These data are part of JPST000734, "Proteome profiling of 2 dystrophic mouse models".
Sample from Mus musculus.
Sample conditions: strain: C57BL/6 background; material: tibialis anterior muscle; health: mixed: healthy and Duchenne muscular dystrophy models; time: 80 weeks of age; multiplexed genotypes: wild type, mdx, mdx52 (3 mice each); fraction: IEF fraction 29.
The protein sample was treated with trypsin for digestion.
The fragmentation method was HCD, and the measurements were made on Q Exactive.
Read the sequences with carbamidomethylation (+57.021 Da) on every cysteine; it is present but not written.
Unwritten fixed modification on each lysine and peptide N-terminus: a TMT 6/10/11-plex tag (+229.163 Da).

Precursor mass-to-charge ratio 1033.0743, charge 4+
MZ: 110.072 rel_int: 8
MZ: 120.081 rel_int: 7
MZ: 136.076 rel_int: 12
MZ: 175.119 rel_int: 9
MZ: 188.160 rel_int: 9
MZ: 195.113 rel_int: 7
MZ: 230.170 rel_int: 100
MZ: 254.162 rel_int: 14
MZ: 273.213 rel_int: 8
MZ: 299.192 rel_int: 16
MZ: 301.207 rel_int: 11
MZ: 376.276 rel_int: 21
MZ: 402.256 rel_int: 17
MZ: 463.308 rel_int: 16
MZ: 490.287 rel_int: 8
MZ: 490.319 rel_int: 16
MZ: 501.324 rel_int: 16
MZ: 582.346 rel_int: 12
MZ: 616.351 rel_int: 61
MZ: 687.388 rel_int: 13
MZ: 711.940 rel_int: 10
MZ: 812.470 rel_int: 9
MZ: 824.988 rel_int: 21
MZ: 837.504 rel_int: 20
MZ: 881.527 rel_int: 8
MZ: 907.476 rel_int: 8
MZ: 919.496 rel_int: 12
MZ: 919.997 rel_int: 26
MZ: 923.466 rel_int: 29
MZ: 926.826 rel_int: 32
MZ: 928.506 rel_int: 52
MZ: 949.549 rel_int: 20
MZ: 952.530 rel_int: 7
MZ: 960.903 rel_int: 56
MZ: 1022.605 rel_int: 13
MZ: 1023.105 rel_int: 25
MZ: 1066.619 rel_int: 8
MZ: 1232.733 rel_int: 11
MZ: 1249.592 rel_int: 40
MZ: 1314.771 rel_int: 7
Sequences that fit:
1. ATVDAEGNFDPRPVETLNVIIPEKLDSFINK (0.90)
Modified residues: only the fixed ones
Chemical formula: C178[13C]12H305N42[15N]3O56
Precursor mass error: -0.8 ppm
Share of listed intensity explained: 57%
Backbone bonds with an ion: 13 of 30
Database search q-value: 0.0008
Protein's organism: Mus musculus
Observed mass: 4128.268 Da
Peak labels: y1 376.276, y2 490.319, y5 837.504, y6 952.530, y8++ 711.940, y10++ 824.988, y11++ 881.527, y21+++ 960.903, b1 301.207, b2 402.256, b3 501.324, b4 616.351, b5 687.388, b10 1249.592, a1 273.213, internal-PR 254.162, internal-PEKLD 812.470, imm(F) 120.081, whole tag 230.170